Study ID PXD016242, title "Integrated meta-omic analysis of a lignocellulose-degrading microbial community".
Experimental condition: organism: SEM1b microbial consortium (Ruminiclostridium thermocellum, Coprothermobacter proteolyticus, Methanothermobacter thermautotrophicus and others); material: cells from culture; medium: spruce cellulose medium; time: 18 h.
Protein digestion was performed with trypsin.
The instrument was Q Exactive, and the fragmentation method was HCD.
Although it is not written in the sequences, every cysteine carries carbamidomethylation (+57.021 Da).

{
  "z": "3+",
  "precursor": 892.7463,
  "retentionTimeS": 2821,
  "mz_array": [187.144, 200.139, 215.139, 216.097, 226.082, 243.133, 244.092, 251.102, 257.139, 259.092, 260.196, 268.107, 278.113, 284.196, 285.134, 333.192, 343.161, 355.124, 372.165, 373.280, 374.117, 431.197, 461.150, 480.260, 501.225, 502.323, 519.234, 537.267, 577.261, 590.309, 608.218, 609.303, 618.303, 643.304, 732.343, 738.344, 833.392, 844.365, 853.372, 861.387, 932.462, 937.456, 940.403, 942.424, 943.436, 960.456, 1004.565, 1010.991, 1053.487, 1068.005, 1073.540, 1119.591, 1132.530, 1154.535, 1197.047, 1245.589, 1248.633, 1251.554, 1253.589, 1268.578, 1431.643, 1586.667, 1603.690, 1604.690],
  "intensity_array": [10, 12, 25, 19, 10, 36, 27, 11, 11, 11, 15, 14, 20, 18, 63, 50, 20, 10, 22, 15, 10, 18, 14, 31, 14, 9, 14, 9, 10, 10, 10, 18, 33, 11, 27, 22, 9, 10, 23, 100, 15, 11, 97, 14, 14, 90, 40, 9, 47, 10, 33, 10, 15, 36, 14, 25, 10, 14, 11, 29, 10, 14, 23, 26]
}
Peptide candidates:
- FHSFVNEVIGDYNTLSDEEFWK | very strong
Molecular formula: C124H170N28O39
Calculated mass: 2675.2180 Da
Precursor mass error: -0.3 ppm
Explained intensity: 77%
Bonds covered: 18 of 21
Source protein: DUF1911 domain-containing protein (Cthe_1196, A3DEP9)
Residues: 288-309
Peak assignments: 861.387 is b7 | 940.403 is y7 | 960.456 is b8 | 285.134 is b2 | 333.192 is y2 | 1053.487 is y8 | 1154.535 is y9 | 1073.540 is b9 | 618.303 is b5 | 480.260 is y3 | 1268.578 is y10 | 244.092 is int NE | 732.343 is b6 | 1604.690 is y13 13C | 215.139 is int TL | 1245.589 is b11 | 1603.690 is y13 | 853.372 is y6 | 738.344 is y5 | 372.165 is b3 | 278.113 is int YN | 343.161 is int VNE | 216.097 is int NT | 431.197 is b7++ | 609.303 is y4 | 932.462 is a8 | 1251.554 is y10-NH3 | 1586.667 is y13-NH3 | 501.225 is b4-H2O | 519.234 is b4 | 943.436 is b8-NH3 | 461.150 is int SDEE | 259.092 is int EE | 257.139 is a2 | 187.144 is int TL-CO | 844.365 is b7-NH3 | 374.117 is int DEE | 590.309 is a5 | 1431.643 is y11 | 226.082 is int NE-H2O | 833.392 is a7
Probable co-eluting peptide: GILEENFFDM(ox)SKEDPYELELLK, 3+, precursor 892.43. Ions: 260.196 is y2 | 284.196 is b3 | 373.280 is y3 | 502.323 is y4 | 1004.565 is y8 | 1119.591 is y9 | 1248.633 is y10